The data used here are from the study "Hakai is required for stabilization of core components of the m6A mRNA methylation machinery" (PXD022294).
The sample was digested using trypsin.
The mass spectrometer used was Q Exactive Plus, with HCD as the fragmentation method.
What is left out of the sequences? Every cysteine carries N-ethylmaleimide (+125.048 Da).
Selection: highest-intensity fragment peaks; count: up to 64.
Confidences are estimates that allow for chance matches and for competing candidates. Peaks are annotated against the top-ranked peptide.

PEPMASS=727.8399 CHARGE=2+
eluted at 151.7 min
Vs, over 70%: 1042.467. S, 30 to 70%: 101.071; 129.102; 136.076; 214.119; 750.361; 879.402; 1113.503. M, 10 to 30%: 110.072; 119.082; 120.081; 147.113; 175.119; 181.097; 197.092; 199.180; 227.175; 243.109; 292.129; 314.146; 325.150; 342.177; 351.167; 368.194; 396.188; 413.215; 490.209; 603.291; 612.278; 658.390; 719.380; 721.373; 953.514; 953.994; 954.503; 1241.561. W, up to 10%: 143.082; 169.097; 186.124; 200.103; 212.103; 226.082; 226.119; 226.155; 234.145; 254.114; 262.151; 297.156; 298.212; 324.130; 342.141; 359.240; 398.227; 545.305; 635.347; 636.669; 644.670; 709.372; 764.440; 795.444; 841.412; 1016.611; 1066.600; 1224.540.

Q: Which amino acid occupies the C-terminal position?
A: It is arginine (R).

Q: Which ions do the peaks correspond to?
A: 101.071 -> immonium Q, 120.081 -> immonium F, 136.076 -> immonium Y, 175.119 -> y1, 186.124 -> a2, 197.092 -> b2-NH3, 200.103 -> internal QA, 214.119 -> b2, 243.109 -> internal NQ, 262.151 -> y2, 314.146 -> internal NQA, 325.150 -> b3-NH3, 342.177 -> b3, 396.188 -> b4-NH3, 413.215 -> b4, 490.209 -> y3, 603.291 -> y4, 612.278 -> y9-H2O(2+), 750.361 -> y5, 879.402 -> y6, 1042.467 -> y7, 1113.503 -> y8, 1224.540 -> y9-NH3, 1241.561 -> y9

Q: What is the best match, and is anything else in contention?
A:
  VNQAYEFLCSR	99%

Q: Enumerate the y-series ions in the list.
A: y1, y2, y3, y4, y5, y6, y7, y8 and y9.

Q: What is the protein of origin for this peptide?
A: Receptor mediated endocytosis 8, isoform A (Rme-8, A1Z7S0), residues 1348 to 1358 (shared; other genes: 2).